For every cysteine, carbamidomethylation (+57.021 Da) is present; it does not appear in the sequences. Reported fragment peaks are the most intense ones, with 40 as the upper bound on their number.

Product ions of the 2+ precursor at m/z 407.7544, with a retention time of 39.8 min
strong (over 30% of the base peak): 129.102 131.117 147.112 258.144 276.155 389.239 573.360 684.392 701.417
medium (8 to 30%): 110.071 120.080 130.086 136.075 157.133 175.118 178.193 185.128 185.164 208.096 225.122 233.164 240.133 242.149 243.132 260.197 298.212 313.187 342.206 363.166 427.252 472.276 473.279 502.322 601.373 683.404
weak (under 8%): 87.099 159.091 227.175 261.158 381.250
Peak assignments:
y1 147.112
y2 276.155
y3 389.239
y4 502.322
y5 573.360
y6 701.417
b2 242.149
b3 313.187
y1-H2O 129.102
y1-NH3 130.086
y2-H2O 258.144
y6-H2O 683.404
y6-NH3 684.392
y6-H2O++ 342.206
b2-NH3 225.122
AL-CO internal 157.133
AL internal 185.128
LL internal 227.175
LE internal 243.132
ALL internal 298.212
ALLE internal 427.252
Best candidate: LQALLEK
Confidence: 0.98
Modifications: none | Explained intensity: 68% | Precursor neutral mass: 813.494 Da | Stretches of unproven order: none

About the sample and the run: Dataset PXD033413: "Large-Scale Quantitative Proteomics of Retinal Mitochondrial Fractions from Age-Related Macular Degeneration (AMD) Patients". Species of origin: Homo sapiens. Peptides were generated by digestion with trypsin. The mass spectrometer was Orbitrap Fusion Lumos.